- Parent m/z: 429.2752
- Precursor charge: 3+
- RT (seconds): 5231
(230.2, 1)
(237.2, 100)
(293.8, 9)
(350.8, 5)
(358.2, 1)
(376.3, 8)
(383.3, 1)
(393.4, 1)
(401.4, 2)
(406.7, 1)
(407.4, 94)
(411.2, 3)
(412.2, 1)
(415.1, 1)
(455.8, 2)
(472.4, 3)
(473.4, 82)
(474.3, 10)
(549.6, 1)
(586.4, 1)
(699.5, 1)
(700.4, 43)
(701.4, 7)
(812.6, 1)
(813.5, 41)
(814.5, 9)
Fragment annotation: 376.3 (y1 +K(tmt)), 473.4 (y2 +P), 237.2 (y2^2), 293.8 (y3^2 +I), 700.4 (b4), 350.8 (b4^2), 813.5 (b5 +I), 407.4 (b5^2), 474.3 (y2 M+1), 701.4 (b4 M+1)
ID: (tmt)-IEVEIPK(tmt) - very strong
Monoisotopic mass: 1284.8059 Da; Error: -1.6 ppm; Explained intensity: 92%; From protein: RNA polymerase-associated protein LEO1 (LEO1, Q8WVC0); Residues: 358-364; Order taken from the database: I1-E4

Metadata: Source species: Homo sapiens. The sample: fraction: 5. Cleavage enzyme: trypsin. Instrument and fragmentation method: Orbitrap Fusion Lumos, CID. The fragment scans are low resolution (about ±0.5 m/z).